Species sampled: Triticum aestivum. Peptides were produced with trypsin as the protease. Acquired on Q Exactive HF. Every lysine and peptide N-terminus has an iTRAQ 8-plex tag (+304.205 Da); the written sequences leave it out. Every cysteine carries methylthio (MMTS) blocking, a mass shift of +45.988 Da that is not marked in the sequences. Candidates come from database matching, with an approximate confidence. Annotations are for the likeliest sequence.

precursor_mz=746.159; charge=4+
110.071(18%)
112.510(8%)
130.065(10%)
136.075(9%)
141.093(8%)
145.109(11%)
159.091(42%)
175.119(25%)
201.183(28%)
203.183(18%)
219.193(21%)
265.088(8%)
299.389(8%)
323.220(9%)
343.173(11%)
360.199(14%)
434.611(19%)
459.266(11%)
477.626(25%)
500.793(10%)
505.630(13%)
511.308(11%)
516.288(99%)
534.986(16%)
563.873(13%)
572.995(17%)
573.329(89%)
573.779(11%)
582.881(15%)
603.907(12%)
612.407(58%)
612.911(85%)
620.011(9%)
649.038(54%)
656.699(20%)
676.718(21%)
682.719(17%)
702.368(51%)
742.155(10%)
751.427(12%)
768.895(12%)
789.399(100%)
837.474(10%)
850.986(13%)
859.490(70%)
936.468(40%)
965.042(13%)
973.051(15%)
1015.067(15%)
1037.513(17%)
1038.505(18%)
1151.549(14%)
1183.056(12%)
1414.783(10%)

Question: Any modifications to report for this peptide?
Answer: No, none to report.

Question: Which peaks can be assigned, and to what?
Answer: {"y1 +R": 175.12, "y3 +AN": 360.20, "y4 +V": 459.27, "y5 +G": 516.29, "y6 +W": 702.37, "y7 +S": 789.40, "y8 +F": 936.47, "y9 +T": 1037.51, "y10 +N": 1151.55, "b5^2+": 582.88, "b6^3+ +H": 434.61, "b7^3+ +E": 477.63, "b8^3+ +T": 511.31, "b9^3+ +A": 534.99, "b10^2+ +D": 859.49, "b10^3+": 573.33, "b12^2+ +IN": 973.05, "b12^3+": 649.04, "b13^3+ +T": 682.72, "y3-17": 343.17, "b10-17^2+": 850.99, "b13-17^2+": 1015.07, "immonium H": 110.07, "immonium W": 159.09}

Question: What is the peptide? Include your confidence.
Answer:
- RLTGKHETADINTFSWGVANR | very strong

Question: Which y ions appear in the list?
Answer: y1, y3, y4, y5, y6, y7, y8, y9 and y10.

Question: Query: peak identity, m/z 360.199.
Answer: The peak at m/z 360.199 belongs to y3, i.e. the last 3 residues (ANR), charge 1+.